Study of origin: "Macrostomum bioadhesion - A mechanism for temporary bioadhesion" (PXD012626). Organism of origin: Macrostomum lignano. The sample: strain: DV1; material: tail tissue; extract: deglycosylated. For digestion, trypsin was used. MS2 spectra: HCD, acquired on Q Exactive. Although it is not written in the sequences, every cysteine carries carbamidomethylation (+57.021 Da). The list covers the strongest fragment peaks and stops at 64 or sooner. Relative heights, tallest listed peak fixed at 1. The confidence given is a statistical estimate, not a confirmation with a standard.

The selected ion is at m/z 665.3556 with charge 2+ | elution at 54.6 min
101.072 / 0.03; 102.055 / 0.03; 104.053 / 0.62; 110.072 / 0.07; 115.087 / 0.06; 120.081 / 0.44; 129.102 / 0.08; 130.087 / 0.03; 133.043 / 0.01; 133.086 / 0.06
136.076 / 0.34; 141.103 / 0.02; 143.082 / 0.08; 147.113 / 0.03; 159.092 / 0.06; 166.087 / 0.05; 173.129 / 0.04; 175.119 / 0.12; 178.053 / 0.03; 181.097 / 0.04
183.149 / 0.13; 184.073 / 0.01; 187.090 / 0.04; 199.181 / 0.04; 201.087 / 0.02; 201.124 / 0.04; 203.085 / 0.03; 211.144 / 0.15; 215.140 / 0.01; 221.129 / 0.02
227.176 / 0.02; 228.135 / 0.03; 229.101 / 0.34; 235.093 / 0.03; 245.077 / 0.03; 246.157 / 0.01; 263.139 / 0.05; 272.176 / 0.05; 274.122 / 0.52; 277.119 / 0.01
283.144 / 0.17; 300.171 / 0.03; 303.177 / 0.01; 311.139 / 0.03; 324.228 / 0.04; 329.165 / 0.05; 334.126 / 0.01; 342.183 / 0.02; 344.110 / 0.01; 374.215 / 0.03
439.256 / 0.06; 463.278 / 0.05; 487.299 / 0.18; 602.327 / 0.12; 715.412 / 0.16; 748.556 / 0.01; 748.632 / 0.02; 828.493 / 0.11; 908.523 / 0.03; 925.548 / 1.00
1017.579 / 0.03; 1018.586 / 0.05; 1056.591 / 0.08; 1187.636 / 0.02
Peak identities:
y1 +R 175.119
y2 +Q 303.177
y3 +A 374.215
y4 +L 487.299
y5 +D 602.327
y6 +L 715.412
y7 +L 828.493
y8 +P 925.548
y8++ 463.278
y9 +M 1056.591
y10 +M 1187.636
b2 +AA 143.082
b3 +M 274.122
y8-NH3 908.523
a2 115.087
internal PL-CO 183.149
internal LL-CO 199.181
internal AM 203.085
internal PL 211.144
internal LL 227.176
internal MP 229.101
internal PLL 324.228
internal AMM 334.126
internal MPL 342.183
internal PLLD 439.256
Q immonium 101.072
M immonium 104.053
Sequences that fit:
  AAMMPLLDLAQR (prob. 0.99)
Molecular formula: C57H100N16O16S2
Theoretical neutral mass: 1328.6945 Da
Bonds covered: 10 of 11
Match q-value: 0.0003
Precursor neutral mass: 1328.697 Da